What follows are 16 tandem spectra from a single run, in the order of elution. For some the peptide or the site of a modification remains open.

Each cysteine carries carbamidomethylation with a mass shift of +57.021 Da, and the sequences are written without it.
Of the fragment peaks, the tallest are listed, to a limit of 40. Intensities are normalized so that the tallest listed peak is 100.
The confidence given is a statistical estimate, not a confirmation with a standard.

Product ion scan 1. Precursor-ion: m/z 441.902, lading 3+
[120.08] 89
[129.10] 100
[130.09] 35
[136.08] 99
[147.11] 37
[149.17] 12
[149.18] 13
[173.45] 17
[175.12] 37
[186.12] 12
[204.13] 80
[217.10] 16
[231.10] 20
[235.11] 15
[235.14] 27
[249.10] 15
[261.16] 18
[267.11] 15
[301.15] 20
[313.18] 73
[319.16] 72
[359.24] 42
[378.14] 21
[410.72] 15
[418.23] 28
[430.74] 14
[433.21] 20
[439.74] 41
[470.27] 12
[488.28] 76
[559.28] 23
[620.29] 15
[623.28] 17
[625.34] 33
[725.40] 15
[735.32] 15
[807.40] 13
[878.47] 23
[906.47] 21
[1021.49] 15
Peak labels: 147.11 y1, 204.13 y2, 319.16 y3, 418.23 y4, 906.47 b7, 129.10 y1-18, 130.09 y1-17, 186.12 y2-18, 301.15 y3-18, 725.40 b6-18, 878.47 a7, 231.10 int. ET, 136.08 imm Y
Putative IDs:
1) VKREETYVDGK | 90%

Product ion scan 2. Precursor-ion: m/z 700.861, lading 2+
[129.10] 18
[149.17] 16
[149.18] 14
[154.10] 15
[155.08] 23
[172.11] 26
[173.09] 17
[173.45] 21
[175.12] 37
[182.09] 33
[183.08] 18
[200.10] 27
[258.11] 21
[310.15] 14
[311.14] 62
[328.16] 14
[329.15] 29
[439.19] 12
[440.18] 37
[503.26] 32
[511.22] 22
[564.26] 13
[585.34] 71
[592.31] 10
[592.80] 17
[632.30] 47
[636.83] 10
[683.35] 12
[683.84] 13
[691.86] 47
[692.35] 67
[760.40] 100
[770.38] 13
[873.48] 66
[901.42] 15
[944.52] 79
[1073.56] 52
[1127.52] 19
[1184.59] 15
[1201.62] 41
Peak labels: 175.12 y1, 503.26 y4, 632.30 y5, 760.40 y6, 873.48 y7, 944.52 y8, 1073.56 y9, 1201.62 y10, 636.83 y11^2, 200.10 b2, 328.16 b3, 1184.59 y10-17, 592.31 y10-18^2, 592.80 y10-17^2, 182.09 b2-18, 183.08 b2-17, 310.15 b3-18, 311.14 b3-17, 439.19 b4-18, 440.18 b4-17, 511.22 b5-17, 172.11 a2, 691.86 precursor-18^2, 692.35 precursor-17^2, 258.11 int. QE, 329.15 int. AQE
Putative IDs:
1) QAQEAIKEQAER | 99%
Protein: Small ribosomal subunit protein uS2 (rpsB, Q8RIH7)

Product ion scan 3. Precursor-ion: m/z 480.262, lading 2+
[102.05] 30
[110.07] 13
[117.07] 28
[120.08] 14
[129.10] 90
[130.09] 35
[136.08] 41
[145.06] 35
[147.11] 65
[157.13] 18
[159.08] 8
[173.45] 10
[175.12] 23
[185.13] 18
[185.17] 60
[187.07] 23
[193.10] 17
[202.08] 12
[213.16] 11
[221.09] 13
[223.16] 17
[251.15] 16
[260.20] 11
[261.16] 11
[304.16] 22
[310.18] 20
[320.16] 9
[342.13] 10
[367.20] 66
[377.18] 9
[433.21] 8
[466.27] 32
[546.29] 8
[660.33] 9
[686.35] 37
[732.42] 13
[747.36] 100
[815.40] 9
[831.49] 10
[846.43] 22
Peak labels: 175.12 y1, 304.16 y2, 433.21 y3, 546.29 y4, 660.33 y5, 747.36 y6, 846.43 y7, 213.16 b2, 185.17 a2, 102.05 imm E
Putative IDs:
1) IVSNLEER | 99%
Protein: Segregation and condensation protein B (scpB, D5RDX4)
Probable co-eluting peptide: SGEGYVGYK [z=2] - 145.06 b2, 147.11 y1, 310.18 y2, 367.20 y3, 466.27 y4, 686.35 y6, 815.40 y7

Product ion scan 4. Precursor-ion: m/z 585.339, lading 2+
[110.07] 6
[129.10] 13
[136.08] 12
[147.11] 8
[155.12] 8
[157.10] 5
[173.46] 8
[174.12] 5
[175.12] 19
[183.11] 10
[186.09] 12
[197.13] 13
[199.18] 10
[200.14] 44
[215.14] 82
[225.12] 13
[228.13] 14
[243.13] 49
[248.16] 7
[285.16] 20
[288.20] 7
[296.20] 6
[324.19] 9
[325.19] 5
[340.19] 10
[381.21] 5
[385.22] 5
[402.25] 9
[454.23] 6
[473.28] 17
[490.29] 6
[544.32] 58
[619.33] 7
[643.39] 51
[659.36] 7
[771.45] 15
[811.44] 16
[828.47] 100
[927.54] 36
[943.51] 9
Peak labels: 175.12 y1, 288.20 y2, 402.25 y3, 473.28 y4, 544.32 y5, 643.39 y6, 771.45 y7, 828.47 y8, 927.54 y9, 243.13 b2, 385.22 y3-17, 811.44 y8-17, 225.12 b2-18, 324.19 b3-18, 381.21 b4-18, 215.14 a2, 129.10 int. VG-28, 157.10 int. VG, 186.09 int. GQ, 200.14 int. QV-28, 228.13 int. QV, 285.16 int. VGQ
Putative IDs:
1) ELVGQVAANIR | 99%
Protein: Large ribosomal subunit protein uL6 (rplF, Q8RIH1)

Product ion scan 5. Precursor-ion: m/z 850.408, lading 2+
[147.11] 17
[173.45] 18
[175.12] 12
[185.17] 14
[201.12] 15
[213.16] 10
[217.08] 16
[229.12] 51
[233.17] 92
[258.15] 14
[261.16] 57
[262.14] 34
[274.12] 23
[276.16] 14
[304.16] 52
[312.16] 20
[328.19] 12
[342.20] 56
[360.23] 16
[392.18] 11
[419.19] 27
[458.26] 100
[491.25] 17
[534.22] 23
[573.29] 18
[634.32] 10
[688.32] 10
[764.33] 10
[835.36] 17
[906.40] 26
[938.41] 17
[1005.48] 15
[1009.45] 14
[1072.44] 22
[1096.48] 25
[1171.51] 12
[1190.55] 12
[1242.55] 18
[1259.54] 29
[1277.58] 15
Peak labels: 147.11 y1, 262.14 y2, 458.26 y4, 573.29 y5, 688.32 y6, 938.41 y8, 1009.45 y9, 1096.48 y10, 1259.54 y11, 229.12 b2, 342.20 b3, 1242.55 b11, 201.12 a2, 185.17 int. LV-28, 213.16 int. LV, 312.16 int. DPV, 328.19 int. DLV, 491.25 int. DLVY
Putative IDs:
1) LDLVYSASYDDPVDK | 99%
Protein: Transporter, small conductance mechanosensitive ion channel MscS family protein (HMPREF0397_0262, D5RAM7)

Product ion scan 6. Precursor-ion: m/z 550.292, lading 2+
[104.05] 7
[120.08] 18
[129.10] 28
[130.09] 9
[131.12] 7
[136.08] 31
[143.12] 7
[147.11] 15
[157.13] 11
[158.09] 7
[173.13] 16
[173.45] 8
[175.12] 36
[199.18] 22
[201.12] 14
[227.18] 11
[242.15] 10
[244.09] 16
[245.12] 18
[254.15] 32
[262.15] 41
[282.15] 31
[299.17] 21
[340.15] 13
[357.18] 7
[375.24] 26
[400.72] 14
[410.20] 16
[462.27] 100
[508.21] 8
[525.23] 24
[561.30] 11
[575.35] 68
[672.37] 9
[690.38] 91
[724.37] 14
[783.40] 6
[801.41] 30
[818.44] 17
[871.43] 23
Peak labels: 175.12 y1, 262.15 y2, 375.24 y3, 462.27 y4, 575.35 y5, 690.38 y6, 818.44 y7, 282.15 b3, 410.20 b4, 525.23 b5, 158.09 y1-17, 245.12 y2-17, 672.37 y6-18, 801.41 y7-17, 400.72 y7-18^2, 508.21 b5-17, 254.15 a3, 173.13 int. LS-28, 201.12 int. LS, 242.15 int. LQ, 244.09 int. QD, 299.17 int. GLQ, 357.18 int. LQD
Putative IDs:
1) (pyro)-QGLQDLSISR | 99%
Protein: Methionine--tRNA ligase (metG, Q8RE57)

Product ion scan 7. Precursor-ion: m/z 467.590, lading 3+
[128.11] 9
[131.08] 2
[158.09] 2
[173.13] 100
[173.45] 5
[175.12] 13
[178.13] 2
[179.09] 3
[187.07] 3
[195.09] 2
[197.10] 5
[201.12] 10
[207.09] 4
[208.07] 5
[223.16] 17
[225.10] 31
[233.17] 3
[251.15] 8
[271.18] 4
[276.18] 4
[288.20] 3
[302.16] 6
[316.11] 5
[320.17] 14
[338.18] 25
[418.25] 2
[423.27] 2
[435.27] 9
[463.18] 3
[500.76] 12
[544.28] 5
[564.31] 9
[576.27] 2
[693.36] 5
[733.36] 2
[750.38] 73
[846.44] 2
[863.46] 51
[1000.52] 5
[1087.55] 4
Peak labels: 175.12 y1, 288.20 y2, 435.27 y3, 564.31 y4, 693.36 y5, 750.38 y6, 863.46 y7, 1000.52 y8, 500.76 y8^2, 1087.55 y9, 544.28 y9^2, 201.12 b2, 158.09 y1-17, 271.18 y2-17, 418.25 y3-17, 846.44 y7-17, 173.13 a2, 187.07 int. GE, 197.10 int. SH-28, 207.09 int. SH-18, 223.16 int. HI-28, 225.10 int. SH, 251.15 int. HI, 316.11 int. GEE, 320.17 int. ISH-18, 338.18 int. ISH, 463.18 int. GEEF
Putative IDs:
1) SIISHIGEEFIR | 99%
Protein: Peptidyl-tRNA hydrolase (pth, Q8RIJ5)

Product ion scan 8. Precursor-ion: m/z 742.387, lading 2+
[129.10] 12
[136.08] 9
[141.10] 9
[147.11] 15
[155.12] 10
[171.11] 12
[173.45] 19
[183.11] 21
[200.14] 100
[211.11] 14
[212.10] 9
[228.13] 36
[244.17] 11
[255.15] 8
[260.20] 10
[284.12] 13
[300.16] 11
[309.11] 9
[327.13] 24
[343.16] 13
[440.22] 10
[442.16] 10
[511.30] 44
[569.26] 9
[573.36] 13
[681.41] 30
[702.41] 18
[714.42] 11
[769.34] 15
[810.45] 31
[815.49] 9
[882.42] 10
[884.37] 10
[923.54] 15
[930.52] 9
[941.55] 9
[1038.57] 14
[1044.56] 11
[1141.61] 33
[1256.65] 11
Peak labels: 147.11 y1, 260.20 y2, 573.36 y5, 702.41 y6, 815.49 y7, 930.52 y8, 1044.56 y9, 1141.61 y10, 1256.65 y11, 228.13 b2, 343.16 b3, 440.22 b4, 129.10 y1-18, 211.11 b2-17, 200.14 a2, 212.10 int. PN, 327.13 int. DPN, 442.16 int. DPND, 569.26 int. PNDIE
Putative IDs:
1) NIDPNDIEAEIIK | 99%
Protein: AMP-binding enzyme (HMPREF0397_1293, D5RDK8)

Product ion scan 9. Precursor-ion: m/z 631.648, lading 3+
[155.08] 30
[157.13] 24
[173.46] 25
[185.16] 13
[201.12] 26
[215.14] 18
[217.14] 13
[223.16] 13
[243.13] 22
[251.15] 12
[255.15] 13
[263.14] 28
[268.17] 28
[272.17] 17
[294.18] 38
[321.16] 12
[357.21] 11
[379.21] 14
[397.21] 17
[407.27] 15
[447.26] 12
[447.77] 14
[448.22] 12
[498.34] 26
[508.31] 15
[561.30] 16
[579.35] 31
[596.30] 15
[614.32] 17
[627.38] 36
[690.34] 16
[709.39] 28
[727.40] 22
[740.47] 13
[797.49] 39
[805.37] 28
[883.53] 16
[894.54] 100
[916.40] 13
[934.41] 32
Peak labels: 447.26 y4, 561.30 y5, 690.34 y6, 805.37 y7, 934.41 y8, 448.22 b5, 916.40 y8-18
Putative IDs:
1) GGAYVVLEAVEDENSNVK | 90%
Protein: Protein translocase subunit SecD (secD, D5RBP1)
Probable co-eluting peptide: IQHTMEENM(ox)DKVDEDIATLFK [z=4] - 294.18 y2, 379.21 b3, 407.27 y3, 508.31 y4, 579.35 y5

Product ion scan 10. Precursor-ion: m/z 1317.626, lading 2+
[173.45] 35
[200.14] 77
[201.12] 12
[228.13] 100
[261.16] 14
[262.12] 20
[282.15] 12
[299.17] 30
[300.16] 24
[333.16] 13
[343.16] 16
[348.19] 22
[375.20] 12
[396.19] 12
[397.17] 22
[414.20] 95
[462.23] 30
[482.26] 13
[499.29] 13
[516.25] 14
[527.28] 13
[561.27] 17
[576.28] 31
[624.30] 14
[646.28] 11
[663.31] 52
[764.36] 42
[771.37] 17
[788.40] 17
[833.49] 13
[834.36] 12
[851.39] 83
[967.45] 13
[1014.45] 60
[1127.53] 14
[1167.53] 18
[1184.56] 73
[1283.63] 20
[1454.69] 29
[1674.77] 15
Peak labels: 261.16 y2, 348.19 y3, 462.23 y4, 576.28 y5, 663.31 y6, 764.36 y7, 851.39 y8, 1014.45 y9, 1127.53 y10, 1184.56 y11, 1283.63 y12, 1454.69 y14, 1674.77 y16, 228.13 b2, 299.17 b3, 414.20 b4, 527.28 b5, 788.40 b7, 646.28 y6-17, 834.36 y8-17, 1167.53 y11-17, 282.15 b3-17, 396.19 b4-18, 397.17 b4-17, 624.30 b6-17, 771.37 b7-17, 200.14 a2, 499.29 a5, 262.12 int. NF, 300.16 int. LAD, 333.16 int. NFA, 343.16 int. DIN, 375.20 int. INF
Putative IDs:
1) NLADINFATGYGNVGLYSTSNNSNK | 99%
Protein: Autotransporter beta-domain protein (HMPREF0397_0697, D5RBW2)

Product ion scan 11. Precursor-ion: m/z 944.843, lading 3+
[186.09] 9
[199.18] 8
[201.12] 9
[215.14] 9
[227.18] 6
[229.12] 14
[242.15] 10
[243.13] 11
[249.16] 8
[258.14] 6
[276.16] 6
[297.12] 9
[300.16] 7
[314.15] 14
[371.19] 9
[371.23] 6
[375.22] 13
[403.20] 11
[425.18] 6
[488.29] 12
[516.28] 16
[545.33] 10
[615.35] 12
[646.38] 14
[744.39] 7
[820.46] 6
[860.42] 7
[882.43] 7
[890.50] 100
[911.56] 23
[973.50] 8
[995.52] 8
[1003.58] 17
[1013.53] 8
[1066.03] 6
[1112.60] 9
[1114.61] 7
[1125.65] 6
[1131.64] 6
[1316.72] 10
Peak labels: 276.16 y2, 375.22 y3, 545.33 y5, 646.38 y6, 890.50 y8, 1003.58 y9, 1131.64 y10, 1316.72 y12, 229.12 b2, 1013.53 b9, 1112.60 b10, 258.14 y2-18, 1114.61 y10-17, 882.43 b8-18, 995.52 b9-18, 201.12 a2, 186.09 int. QG, 215.14 int. EL-28, 242.15 int. LQ, 243.13 int. EL, 314.15 int. QGQ, 371.23 int. TGIV, 403.20 int. PFTG, 516.28 int. PFTGI, 615.35 int. PFTGIV
Putative IDs:
1) VELNQQTSLVYLQGQQIPFTGIVEK | 90%
Protein: MORN repeat protein (HMPREF0397_1518, D5RE83)

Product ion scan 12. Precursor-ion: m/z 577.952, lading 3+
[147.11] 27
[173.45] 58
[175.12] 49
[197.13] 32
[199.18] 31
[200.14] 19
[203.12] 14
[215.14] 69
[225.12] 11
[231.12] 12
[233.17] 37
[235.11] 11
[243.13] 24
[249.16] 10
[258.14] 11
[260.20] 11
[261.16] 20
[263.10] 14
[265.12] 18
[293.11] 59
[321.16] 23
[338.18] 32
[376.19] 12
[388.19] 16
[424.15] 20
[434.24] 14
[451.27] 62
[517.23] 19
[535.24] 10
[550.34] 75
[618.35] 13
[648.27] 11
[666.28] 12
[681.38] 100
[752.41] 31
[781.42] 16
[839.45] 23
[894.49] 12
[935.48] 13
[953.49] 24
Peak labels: 175.12 y1, 338.18 y2, 451.27 y3, 550.34 y4, 681.38 y5, 752.41 y6, 839.45 y7, 953.49 y8, 243.13 b2, 535.24 b4, 666.28 b5, 321.16 y2-17, 434.24 y3-17, 935.48 y8-18, 225.12 b2-18, 388.19 b3-18, 517.23 b4-18, 648.27 b5-18, 215.14 a2, 203.12 int. MV-28, 231.12 int. MV, 265.12 int. YE-28, 293.11 int. YE, 424.15 int. YEM
Putative IDs:
1) EIYEMLNSAMVLYR | 99%
Protein: ATP synthase subunit delta (atpH, Q8RGD9)

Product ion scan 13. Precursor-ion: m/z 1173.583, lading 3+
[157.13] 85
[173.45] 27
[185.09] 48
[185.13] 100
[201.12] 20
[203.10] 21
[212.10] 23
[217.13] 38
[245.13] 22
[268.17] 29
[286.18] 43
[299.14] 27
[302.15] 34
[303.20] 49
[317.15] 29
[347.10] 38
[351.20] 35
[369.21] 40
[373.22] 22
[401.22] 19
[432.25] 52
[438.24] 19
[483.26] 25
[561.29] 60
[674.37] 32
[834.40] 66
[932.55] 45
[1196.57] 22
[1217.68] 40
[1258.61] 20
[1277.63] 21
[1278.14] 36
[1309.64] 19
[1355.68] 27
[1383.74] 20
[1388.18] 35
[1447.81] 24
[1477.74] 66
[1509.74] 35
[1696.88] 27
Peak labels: 303.20 y3, 432.25 y4, 561.29 y5, 674.37 y6, 834.40 y7, 1309.64 y22^2, 1509.74 y26^2, 185.13 b2, 286.18 b3, 1277.63 y22-64^2, 1477.74 y26-64^2, 268.17 b3-18, 369.21 b4-18, 483.26 b5-18, 1258.61 b12-17, 157.13 a2, 185.09 int. TT-18, 203.10 int. TT, 212.10 int. NP, 217.13 int. PF-28, 245.13 int. PF, 299.14 int. TTN-18, 302.15 int. PFG, 317.15 int. TTN, 401.22 int. PFGV, 1278.14 y22-64^2+i
Putative IDs:
1) AITTNPFGVNLM(ox)LLRPDVEDQMNVCIEEGVK | 55%
2) AITTNPFGVNLMLLRPDVEDQM(ox)NVCIEEGVK | 35%
The fragments leave the site open.
Protein: Putative enoyl-[acyl-carrier-protein] reductase II (fabI, D5RC53)

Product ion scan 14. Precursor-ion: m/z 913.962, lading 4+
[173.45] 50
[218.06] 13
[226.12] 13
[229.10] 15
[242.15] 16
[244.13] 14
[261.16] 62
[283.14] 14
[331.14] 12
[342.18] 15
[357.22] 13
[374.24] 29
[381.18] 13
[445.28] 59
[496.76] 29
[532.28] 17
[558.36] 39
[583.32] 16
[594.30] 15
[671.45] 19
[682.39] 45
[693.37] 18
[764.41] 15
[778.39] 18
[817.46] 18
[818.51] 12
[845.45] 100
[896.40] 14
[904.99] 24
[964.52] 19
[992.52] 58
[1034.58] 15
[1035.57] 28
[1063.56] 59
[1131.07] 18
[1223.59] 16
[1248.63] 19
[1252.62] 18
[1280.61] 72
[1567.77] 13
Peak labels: 261.16 y2, 374.24 y3, 445.28 y4, 558.36 y5, 671.45 y6, 818.51 y7, 1034.58 y9, 1567.77 y14, 357.22 b3, 583.32 b5, 682.39 b6, 845.45 b7, 992.52 b8, 496.76 b8^2, 1063.56 b9, 532.28 b9^2, 1223.59 b10, 1280.61 b11, 244.13 y2-17, 817.46 a7, 964.52 a8, 1035.57 a9, 1252.62 a11, 218.06 int. CG, 242.15 int. IQ, 331.14 int. CGI
Putative IDs:
1) TVRPEVYFACGISGAIQHVAGM(ox)EESEFIIAINK | 99%
Protein: Electron transfer flavoprotein FAD-binding domain protein (etfA, D5RDU7)

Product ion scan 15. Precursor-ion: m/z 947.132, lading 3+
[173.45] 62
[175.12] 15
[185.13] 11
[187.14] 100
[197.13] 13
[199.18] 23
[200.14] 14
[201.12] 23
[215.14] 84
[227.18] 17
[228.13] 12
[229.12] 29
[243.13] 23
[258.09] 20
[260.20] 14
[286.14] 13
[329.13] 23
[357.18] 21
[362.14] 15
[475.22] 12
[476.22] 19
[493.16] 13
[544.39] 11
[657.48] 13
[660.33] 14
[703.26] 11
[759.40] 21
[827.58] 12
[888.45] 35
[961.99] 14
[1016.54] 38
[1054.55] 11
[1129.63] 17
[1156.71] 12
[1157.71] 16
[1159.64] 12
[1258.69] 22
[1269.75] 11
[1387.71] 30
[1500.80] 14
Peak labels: 175.12 y1, 660.33 y5, 759.40 y6, 888.45 y7, 1016.54 y8, 1129.63 y9, 1387.71 y11, 1500.80 y12, 215.14 b2, 197.13 b2-18, 187.14 a2, 199.18 int. LL-28, 200.14 int. NL-28, 201.12 int. LD-28, 227.18 int. LL, 228.13 int. NL, 229.12 int. LD, 243.13 int. LE, 357.18 int. LEN, 493.16 int. DDFD
Putative IDs:
1) TLLENLDDFDYLEEIKEVEENLR | 90%
Protein: GTPase HflX (hflX, D5RDR1)

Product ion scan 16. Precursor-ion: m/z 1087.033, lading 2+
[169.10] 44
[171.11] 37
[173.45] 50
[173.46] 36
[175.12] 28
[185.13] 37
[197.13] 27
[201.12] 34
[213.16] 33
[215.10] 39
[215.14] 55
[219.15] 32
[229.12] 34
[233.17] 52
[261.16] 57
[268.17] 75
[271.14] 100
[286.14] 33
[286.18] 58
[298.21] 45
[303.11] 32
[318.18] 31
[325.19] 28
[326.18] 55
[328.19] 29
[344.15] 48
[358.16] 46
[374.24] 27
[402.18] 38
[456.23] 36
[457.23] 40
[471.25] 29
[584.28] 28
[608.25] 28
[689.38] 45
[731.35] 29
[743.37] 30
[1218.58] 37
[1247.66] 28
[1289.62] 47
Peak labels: 175.12 y1, 689.38 y7, 1218.58 y11, 1289.62 y12, 215.10 b2, 344.15 b3, 457.23 b4
Putative IDs:
1) VDEILWQAMPWDVMGGVAR | 90%
Protein: Urocanate hydratase (hutU, D5RDU2)

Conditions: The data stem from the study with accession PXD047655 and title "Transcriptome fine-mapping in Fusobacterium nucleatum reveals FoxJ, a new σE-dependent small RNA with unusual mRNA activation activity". Source species: Fusobacterium nucleatum subsp. nucleatum ATCC 23726. Experimental condition: strain: ATCC 23726; material: cells; genome: NZ_CP028109.1. Proteins were subjected to digestion with trypsin. Data were collected with HCD fragmentation on Orbitrap Fusion.